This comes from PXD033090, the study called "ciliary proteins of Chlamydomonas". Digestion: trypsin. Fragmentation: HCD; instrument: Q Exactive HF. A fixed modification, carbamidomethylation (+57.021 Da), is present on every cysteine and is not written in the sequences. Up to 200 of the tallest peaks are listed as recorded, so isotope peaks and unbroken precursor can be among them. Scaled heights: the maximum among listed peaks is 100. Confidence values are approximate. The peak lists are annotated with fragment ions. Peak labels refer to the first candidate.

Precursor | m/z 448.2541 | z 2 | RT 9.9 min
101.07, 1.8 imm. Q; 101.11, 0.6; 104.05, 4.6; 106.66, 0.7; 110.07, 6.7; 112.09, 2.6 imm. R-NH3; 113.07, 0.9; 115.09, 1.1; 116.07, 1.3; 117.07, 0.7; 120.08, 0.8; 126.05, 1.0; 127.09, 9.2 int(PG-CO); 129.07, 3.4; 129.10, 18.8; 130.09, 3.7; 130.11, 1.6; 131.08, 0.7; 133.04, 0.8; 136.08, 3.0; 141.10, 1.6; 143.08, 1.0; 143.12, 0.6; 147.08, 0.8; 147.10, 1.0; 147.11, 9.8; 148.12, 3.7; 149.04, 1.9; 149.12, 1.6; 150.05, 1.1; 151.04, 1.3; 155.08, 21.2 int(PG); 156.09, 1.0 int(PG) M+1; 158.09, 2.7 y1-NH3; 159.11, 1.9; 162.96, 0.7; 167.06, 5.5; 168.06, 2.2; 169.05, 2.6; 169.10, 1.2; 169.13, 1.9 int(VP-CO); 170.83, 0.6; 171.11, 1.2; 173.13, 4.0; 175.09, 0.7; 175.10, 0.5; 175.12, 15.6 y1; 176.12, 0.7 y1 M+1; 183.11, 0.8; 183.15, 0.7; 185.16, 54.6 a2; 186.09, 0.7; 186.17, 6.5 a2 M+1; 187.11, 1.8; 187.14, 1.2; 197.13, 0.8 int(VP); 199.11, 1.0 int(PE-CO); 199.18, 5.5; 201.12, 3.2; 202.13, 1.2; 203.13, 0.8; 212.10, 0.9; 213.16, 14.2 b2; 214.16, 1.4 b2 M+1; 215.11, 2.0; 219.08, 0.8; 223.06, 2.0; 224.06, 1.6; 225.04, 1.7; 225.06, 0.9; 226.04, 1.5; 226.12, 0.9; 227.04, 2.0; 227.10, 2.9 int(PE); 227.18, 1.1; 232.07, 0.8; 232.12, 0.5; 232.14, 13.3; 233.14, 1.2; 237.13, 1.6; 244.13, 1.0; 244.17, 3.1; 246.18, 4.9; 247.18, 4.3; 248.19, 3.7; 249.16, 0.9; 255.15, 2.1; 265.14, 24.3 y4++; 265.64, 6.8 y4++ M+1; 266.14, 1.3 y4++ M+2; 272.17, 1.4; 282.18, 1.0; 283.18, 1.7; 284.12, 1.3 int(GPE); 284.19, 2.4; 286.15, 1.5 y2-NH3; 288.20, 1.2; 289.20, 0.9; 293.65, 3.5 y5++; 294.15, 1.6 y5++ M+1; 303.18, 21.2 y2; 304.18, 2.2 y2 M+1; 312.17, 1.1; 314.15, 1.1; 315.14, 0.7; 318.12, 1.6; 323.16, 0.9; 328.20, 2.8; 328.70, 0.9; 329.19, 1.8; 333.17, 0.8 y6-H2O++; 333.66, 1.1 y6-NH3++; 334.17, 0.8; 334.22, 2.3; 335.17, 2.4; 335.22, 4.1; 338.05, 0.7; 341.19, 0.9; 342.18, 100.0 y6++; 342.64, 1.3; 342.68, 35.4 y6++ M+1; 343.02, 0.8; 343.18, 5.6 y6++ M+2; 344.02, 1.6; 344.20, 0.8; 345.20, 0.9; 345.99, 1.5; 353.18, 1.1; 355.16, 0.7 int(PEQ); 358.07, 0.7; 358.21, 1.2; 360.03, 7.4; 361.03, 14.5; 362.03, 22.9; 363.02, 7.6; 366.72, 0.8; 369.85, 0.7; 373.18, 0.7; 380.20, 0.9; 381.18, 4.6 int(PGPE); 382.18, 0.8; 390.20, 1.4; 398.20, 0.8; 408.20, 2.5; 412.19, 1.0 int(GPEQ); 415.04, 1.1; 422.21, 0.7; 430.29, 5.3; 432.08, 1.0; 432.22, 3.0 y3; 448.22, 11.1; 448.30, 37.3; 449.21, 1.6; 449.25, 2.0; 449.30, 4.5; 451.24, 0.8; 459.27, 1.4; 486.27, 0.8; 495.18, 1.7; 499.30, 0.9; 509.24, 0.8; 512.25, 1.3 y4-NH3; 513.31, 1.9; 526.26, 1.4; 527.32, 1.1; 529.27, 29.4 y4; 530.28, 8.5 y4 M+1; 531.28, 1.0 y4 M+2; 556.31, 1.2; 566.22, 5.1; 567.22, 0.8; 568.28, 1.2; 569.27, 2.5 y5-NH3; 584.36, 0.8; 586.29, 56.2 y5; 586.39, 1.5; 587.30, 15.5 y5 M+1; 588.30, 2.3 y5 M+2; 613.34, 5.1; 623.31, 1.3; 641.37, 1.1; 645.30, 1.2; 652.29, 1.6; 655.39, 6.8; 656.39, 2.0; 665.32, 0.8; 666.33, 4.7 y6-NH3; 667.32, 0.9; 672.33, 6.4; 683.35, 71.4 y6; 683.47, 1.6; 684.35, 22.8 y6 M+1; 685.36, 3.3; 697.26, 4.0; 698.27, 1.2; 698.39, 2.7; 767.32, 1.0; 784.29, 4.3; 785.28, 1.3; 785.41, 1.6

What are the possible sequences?
IVPGPEQR (99%)

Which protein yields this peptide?
Flagellar associated protein (CHLRE_03g145387v5, A0A2K3DV98), residues 335 to 342.

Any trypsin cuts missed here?
Zero missed sites.

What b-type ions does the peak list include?
b2.